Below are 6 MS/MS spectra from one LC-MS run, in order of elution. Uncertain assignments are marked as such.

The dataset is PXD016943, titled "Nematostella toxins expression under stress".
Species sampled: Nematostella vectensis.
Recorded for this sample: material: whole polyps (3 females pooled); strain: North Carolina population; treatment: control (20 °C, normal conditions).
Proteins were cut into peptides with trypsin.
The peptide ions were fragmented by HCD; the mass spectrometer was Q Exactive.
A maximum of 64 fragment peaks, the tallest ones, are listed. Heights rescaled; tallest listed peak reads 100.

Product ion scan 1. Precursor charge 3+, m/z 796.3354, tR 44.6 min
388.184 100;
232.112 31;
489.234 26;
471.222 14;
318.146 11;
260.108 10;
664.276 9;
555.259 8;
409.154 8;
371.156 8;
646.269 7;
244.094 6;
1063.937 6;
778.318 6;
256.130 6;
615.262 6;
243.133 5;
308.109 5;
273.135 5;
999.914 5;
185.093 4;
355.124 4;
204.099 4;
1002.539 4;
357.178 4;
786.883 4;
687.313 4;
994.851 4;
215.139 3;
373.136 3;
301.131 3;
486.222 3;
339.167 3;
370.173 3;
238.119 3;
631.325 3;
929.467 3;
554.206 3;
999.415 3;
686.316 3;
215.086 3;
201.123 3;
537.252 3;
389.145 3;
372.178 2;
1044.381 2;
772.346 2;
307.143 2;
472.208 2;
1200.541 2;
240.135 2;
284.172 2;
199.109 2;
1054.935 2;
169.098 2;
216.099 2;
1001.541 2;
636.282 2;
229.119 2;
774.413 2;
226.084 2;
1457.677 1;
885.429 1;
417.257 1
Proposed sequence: C[+57.0215]VEGC[+57.0215]YC[+57.0215]EKEGELMNNEHK isolated at M+1
How sure: 90%
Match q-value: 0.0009 | Observed mass: 2385.984 Da (M+1 peak)
Assigned peaks:
388.184 100 = ?;
232.112 31 = a2;
489.234 26 = ?;
471.222 14 = ?;
318.146 11 = ?;
260.108 10 = b2;
664.276 9 = ?;
555.259 8 = ?;
409.154 8 = ?;
371.156 8 = ?;
646.269 7 = ?;
244.094 6 = ?;
1063.937 6 = y17 2+;
778.318 6 = ?;
256.130 6 = ?;
615.262 6 = ?;
243.133 5 = ?;
308.109 5 = ?;
273.135 5 = ?;
999.914 5 = y16 2+ 13C;
185.093 4 = ?;
355.124 4 = ?;
204.099 4 = ?;
1002.539 4 = ?;
357.178 4 = ?;
786.883 4 = ?;
687.313 4 = ?;
994.851 4 = ?;
215.139 3 = ?;
373.136 3 = ?;
301.131 3 = ?;
486.222 3 = ?;
339.167 3 = ?;
370.173 3 = ?;
238.119 3 = ?;
631.325 3 = ?;
929.467 3 = ?;
554.206 3 = ?;
999.415 3 = y16 2+;
686.316 3 = ?;
215.086 3 = ?;
201.123 3 = ?;
537.252 3 = ?;
389.145 3 = ?;
372.178 2 = ?;
1044.381 2 = ?;
772.346 2 = y6;
307.143 2 = ?;
472.208 2 = ?;
1200.541 2 = y10;
240.135 2 = ?;
284.172 2 = y2;
199.109 2 = ?;
1054.935 2 = y17-H2O 2+;
169.098 2 = ?;
216.099 2 = ?;
1001.541 2 = ?;
636.282 2 = ?;
229.119 2 = ?;
774.413 2 = ?;
226.084 2 = ?;
1457.677 1 = y12;
885.429 1 = y7;
417.257 1 = ?

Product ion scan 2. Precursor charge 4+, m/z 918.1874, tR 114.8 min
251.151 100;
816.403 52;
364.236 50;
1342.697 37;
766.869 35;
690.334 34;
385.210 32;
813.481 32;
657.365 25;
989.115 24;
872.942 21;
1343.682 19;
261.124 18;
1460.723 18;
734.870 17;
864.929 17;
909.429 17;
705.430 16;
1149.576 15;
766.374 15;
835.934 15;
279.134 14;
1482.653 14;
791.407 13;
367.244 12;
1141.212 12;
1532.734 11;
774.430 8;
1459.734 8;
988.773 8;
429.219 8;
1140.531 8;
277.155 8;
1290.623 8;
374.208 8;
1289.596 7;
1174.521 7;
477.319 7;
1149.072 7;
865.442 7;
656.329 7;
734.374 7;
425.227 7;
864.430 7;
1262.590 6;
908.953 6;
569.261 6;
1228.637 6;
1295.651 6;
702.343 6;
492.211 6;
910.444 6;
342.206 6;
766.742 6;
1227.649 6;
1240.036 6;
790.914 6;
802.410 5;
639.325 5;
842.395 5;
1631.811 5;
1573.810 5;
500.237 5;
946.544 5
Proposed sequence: LHLLLDPGSFVEYDKYVEHNC[+57.0215]TEFNMQNQK isolated at M+1
How sure: 50%
Also possible: LHLLLDPGSFVEYDKYVEHN[+0.9840]C[+57.0215]TEFNMQNQK, 10%; other, 40%
A deamidated peptide is hard to tell from a heavier isotope of the unmodified one.
Observed mass: 3668.720 Da (M+1 peak)
Assigned peaks, assuming the first:
251.151 100 = b2;
816.403 52 = ?;
364.236 50 = b3;
1342.697 37 = ?;
766.869 35 = ?;
690.334 34 = ?;
385.210 32 = ?;
813.481 32 = ?;
657.365 25 = ?;
989.115 24 = y24 3+ 13C;
872.942 21 = ?;
1343.682 19 = ?;
261.124 18 = ?;
1460.723 18 = ?;
734.870 17 = ?;
864.929 17 = ?;
909.429 17 = y7;
705.430 16 = b6;
1149.576 15 = ?;
766.374 15 = ?;
835.934 15 = ?;
279.134 14 = ?;
1482.653 14 = y24 2+;
791.407 13 = b14-H2O 2+;
367.244 12 = ?;
1141.212 12 = ?;
1532.734 11 = ?;
774.430 8 = ?;
1459.734 8 = ?;
988.773 8 = y24 3+;
429.219 8 = ?;
1140.531 8 = ?;
277.155 8 = ?;
1290.623 8 = ?;
374.208 8 = ?;
1289.596 7 = ?;
1174.521 7 = y18 2+;
477.319 7 = b4;
1149.072 7 = ?;
865.442 7 = ?;
656.329 7 = ?;
734.374 7 = ?;
425.227 7 = ?;
864.430 7 = ?;
1262.590 6 = ?;
908.953 6 = ?;
569.261 6 = ?;
1228.637 6 = ?;
1295.651 6 = ?;
702.343 6 = ?;
492.211 6 = internal-TEFN;
910.444 6 = ?;
342.206 6 = internal-LLD;
766.742 6 = ?;
1227.649 6 = ?;
1240.036 6 = ?;
790.914 6 = ?;
802.410 5 = ?;
639.325 5 = ?;
842.395 5 = ?;
1631.811 5 = ?;
1573.810 5 = ?;
500.237 5 = ?;
946.544 5 = b9

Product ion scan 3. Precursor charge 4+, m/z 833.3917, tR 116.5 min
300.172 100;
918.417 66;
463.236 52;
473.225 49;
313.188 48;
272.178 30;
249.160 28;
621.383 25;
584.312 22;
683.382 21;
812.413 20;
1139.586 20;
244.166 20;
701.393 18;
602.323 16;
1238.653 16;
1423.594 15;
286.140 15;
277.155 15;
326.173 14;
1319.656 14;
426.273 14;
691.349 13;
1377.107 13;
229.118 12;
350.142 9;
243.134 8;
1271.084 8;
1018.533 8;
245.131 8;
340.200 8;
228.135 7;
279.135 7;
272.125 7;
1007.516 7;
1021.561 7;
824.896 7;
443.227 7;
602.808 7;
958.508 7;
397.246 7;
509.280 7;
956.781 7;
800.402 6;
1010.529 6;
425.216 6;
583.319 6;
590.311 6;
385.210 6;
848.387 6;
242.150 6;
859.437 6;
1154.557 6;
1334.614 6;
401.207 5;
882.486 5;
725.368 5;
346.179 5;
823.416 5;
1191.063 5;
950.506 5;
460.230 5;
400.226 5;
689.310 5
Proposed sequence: IWYIPDC[+57.0215]GLC[+57.0215]EDLNREDFIGHLQGHDR isolated at M+2
How sure: 85%
Also possible: other, 15%
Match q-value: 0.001 | Observed mass: 3329.538 Da (M+2 peak)
Assigned peaks:
300.172 100 = b2;
918.417 66 = y23 3+;
463.236 52 = b3;
473.225 49 = ?;
313.188 48 = ?;
272.178 30 = a2;
249.160 28 = ?;
621.383 25 = ?;
584.312 22 = ?;
683.382 21 = ?;
812.413 20 = ?;
1139.586 20 = ?;
244.166 20 = ?;
701.393 18 = ?;
602.323 16 = ?;
1238.653 16 = ?;
1423.594 15 = ?;
286.140 15 = ?;
277.155 15 = ?;
326.173 14 = internal-IPD;
1319.656 14 = ?;
426.273 14 = ?;
691.349 13 = ?;
1377.107 13 = y23 2+;
229.118 12 = ?;
350.142 9 = ?;
243.134 8 = ?;
1271.084 8 = y21 2+;
1018.533 8 = ?;
245.131 8 = ?;
340.200 8 = ?;
228.135 7 = ?;
279.135 7 = ?;
272.125 7 = ?;
1007.516 7 = ?;
1021.561 7 = ?;
824.896 7 = ?;
443.227 7 = ?;
602.808 7 = ?;
958.508 7 = ?;
397.246 7 = ?;
509.280 7 = ?;
956.781 7 = ?;
800.402 6 = ?;
1010.529 6 = ?;
425.216 6 = ?;
583.319 6 = ?;
590.311 6 = y10 2+;
385.210 6 = ?;
848.387 6 = ?;
242.150 6 = ?;
859.437 6 = ?;
1154.557 6 = ?;
1334.614 6 = ?;
401.207 5 = ?;
882.486 5 = ?;
725.368 5 = y6;
346.179 5 = ?;
823.416 5 = ?;
1191.063 5 = y20 2+;
950.506 5 = ?;
460.230 5 = y8 2+;
400.226 5 = ?;
689.310 5 = ?

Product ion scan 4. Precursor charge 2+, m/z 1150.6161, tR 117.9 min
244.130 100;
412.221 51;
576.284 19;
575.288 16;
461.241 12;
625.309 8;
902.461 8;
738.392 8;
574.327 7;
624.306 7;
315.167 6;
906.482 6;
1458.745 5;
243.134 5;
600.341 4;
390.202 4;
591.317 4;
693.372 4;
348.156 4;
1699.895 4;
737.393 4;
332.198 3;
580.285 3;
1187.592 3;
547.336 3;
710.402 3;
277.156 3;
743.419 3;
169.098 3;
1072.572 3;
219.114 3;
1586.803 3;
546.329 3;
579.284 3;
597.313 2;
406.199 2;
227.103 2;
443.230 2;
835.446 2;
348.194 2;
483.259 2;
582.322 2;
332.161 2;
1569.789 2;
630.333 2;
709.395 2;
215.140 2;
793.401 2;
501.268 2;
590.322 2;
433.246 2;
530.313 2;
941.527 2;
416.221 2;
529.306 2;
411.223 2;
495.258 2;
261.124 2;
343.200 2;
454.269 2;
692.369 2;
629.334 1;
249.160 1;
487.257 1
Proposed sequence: TLQSAVIQGTIDGLPVDSESLR isolated at M+1
How sure: 90%
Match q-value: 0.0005 | Observed mass: 2299.218 Da (M+1 peak)
Assigned peaks:
244.130 100 = ?;
412.221 51 = b4-H2O;
576.284 19 = ?;
575.288 16 = ?;
461.241 12 = ?;
625.309 8 = ?;
902.461 8 = y8;
738.392 8 = ?;
574.327 7 = ?;
624.306 7 = ?;
315.167 6 = ?;
906.482 6 = ?;
1458.745 5 = y14;
243.134 5 = ?;
600.341 4 = b6;
390.202 4 = ?;
591.317 4 = y5;
693.372 4 = ?;
348.156 4 = ?;
1699.895 4 = y16;
737.393 4 = ?;
332.198 3 = ?;
580.285 3 = ?;
1187.592 3 = y11;
547.336 3 = ?;
710.402 3 = ?;
277.156 3 = ?;
743.419 3 = ?;
169.098 3 = ?;
1072.572 3 = y10;
219.114 3 = ?;
1586.803 3 = y15;
546.329 3 = ?;
579.284 3 = ?;
597.313 2 = ?;
406.199 2 = ?;
227.103 2 = ?;
443.230 2 = ?;
835.446 2 = ?;
348.194 2 = ?;
483.259 2 = b5-H2O;
582.322 2 = b6-H2O;
332.161 2 = ?;
1569.789 2 = y15-NH3;
630.333 2 = ?;
709.395 2 = ?;
215.140 2 = b2;
793.401 2 = ?;
501.268 2 = b5;
590.322 2 = ?;
433.246 2 = ?;
530.313 2 = ?;
941.527 2 = ?;
416.221 2 = ?;
529.306 2 = ?;
411.223 2 = ?;
495.258 2 = ?;
261.124 2 = ?;
343.200 2 = b3;
454.269 2 = ?;
692.369 2 = y13-H2O 2+;
629.334 1 = ?;
249.160 1 = ?;
487.257 1 = y4-NH3

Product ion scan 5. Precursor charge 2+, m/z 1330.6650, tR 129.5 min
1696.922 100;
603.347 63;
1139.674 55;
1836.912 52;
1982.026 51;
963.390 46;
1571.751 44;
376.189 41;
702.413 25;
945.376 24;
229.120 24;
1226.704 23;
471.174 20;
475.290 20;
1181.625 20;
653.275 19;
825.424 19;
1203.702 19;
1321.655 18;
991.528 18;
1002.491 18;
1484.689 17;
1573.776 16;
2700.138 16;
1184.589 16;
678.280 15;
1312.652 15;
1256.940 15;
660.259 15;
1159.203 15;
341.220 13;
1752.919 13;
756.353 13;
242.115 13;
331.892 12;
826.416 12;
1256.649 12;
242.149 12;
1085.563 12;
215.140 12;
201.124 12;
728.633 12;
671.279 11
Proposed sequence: YEGPSGSPGMPEMLSPGAVLVGAGLGTK isolated at M+1
How sure: 90%
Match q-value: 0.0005 | Observed mass: 2659.315 Da (M+1 peak)
Assigned peaks:
1696.922 100 = y18;
603.347 63 = y7;
1139.674 55 = y13;
1836.912 52 = ?;
1982.026 51 = y21;
963.390 46 = b10;
1571.751 44 = ?;
376.189 41 = ?;
702.413 25 = y8;
945.376 24 = b10-H2O;
229.120 24 = ?;
1226.704 23 = y14;
471.174 20 = ?;
475.290 20 = y5;
1181.625 20 = ?;
653.275 19 = ?;
825.424 19 = ?;
1203.702 19 = ?;
1321.655 18 = precursor-NH3 2+;
991.528 18 = y21 2+;
1002.491 18 = ?;
1484.689 17 = ?;
1573.776 16 = ?;
2700.138 16 = ?;
1184.589 16 = ?;
678.280 15 = b7;
1312.652 15 = ?;
1256.940 15 = ?;
660.259 15 = b7-H2O;
1159.203 15 = ?;
341.220 13 = internal-GAVL;
1752.919 13 = ?;
756.353 13 = ?;
242.115 13 = internal-GPS;
331.892 12 = ?;
826.416 12 = ?;
1256.649 12 = ?;
242.149 12 = internal-AGL;
1085.563 12 = ?;
215.140 12 = ?;
201.124 12 = internal-LS;
728.633 12 = ?;
671.279 11 = ?

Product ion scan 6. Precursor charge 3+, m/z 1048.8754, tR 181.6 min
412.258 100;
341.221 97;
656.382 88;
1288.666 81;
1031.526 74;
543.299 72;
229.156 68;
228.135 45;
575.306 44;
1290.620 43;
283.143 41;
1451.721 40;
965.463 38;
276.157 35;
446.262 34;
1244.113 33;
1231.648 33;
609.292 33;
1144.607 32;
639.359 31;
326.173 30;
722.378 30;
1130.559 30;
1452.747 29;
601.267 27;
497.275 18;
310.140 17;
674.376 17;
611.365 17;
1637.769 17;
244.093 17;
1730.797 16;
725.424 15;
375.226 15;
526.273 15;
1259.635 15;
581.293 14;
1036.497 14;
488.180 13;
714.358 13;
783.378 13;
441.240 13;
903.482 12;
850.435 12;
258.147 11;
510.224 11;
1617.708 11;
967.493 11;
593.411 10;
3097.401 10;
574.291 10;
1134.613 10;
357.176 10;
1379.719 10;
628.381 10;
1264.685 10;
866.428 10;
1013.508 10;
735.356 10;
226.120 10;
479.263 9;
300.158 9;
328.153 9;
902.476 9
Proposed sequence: NLLAMLPEGPEVLQDAYGSIEDIVEAVEK isolated at M+2
How sure: 99%
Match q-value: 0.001 | Observed mass: 3143.604 Da (M+2 peak)
Assigned peaks:
412.258 100 = b4;
341.221 97 = b3;
656.382 88 = b6;
1288.666 81 = y12;
1031.526 74 = y9;
543.299 72 = b5;
229.156 68 = ?;
228.135 45 = b2;
575.306 44 = y5;
1290.620 43 = ?;
283.143 41 = ?;
1451.721 40 = y13;
965.463 38 = ?;
276.157 35 = y2;
446.262 34 = y4;
1244.113 33 = y23 2+;
1231.648 33 = y11;
609.292 33 = internal-PEGPEV;
1144.607 32 = y10;
639.359 31 = b6-NH3;
326.173 30 = internal-PEV;
722.378 30 = ?;
1130.559 30 = ?;
1452.747 29 = ?;
601.267 27 = ?;
497.275 18 = ?;
310.140 17 = ?;
674.376 17 = y6;
611.365 17 = ?;
1637.769 17 = y15;
244.093 17 = internal-QD;
1730.797 16 = ?;
725.424 15 = ?;
375.226 15 = y3;
526.273 15 = b5-NH3;
1259.635 15 = ?;
581.293 14 = ?;
1036.497 14 = ?;
488.180 13 = ?;
714.358 13 = ?;
783.378 13 = ?;
441.240 13 = ?;
903.482 12 = y8 13C;
850.435 12 = ?;
258.147 11 = y2-H2O;
510.224 11 = internal-PEGPE;
1617.708 11 = ?;
967.493 11 = ?;
593.411 10 = ?;
3097.401 10 = ?;
574.291 10 = ?;
1134.613 10 = ?;
357.176 10 = internal-LQD;
1379.719 10 = ?;
628.381 10 = ?;
1264.685 10 = b12;
866.428 10 = ?;
1013.508 10 = y9-H2O;
735.356 10 = ?;
226.120 10 = ?;
479.263 9 = ?;
300.158 9 = internal-VEA;
328.153 9 = ?;
902.476 9 = y8